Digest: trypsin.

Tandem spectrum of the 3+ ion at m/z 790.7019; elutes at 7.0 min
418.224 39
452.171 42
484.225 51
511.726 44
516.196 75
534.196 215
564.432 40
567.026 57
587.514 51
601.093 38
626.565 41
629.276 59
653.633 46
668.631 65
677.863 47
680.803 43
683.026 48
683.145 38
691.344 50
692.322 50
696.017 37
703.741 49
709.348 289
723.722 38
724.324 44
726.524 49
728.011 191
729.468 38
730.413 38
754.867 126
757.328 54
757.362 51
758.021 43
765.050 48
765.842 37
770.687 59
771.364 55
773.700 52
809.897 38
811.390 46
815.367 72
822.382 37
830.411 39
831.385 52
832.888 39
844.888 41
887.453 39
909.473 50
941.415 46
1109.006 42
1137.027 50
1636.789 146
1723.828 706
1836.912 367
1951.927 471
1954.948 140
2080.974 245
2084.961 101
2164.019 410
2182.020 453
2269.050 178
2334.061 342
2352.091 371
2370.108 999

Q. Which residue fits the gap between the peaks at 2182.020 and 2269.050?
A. The match is serine (S): gap 87.030, residue mass 87.032.

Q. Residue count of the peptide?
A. The peptide has 21 residues.

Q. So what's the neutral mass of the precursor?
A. Taking the proton mass 1.00728 off the m/z and then multiplying by 3 gives 2369.084 Da.

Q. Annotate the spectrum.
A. y6+ (709.348), y8+ +SI (909.473), y13++ (754.867), y14+ +Q (1636.789), y15+ +S (1723.828), y16+ +I (1836.912), y17+ +D (1951.927), y18+ +E (2080.974), y19+ +T (2182.020), y19+++ (728.011), y20+ +S (2269.050), b5+ (534.196), b15++ (831.385), y6-H2O+ (691.344), y6-NH3+ (692.322), y14-H2O++ (809.897), y19-H2O+ (2164.019), b5-H2O+ (516.196), b6-H2O+ (629.276), b14-H2O++ (765.842), b15-H2O++ (822.382), p+ (2370.108)

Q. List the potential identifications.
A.
  TSTEDISQERAENSIQVSM(+15.99)TK (prob. 99%)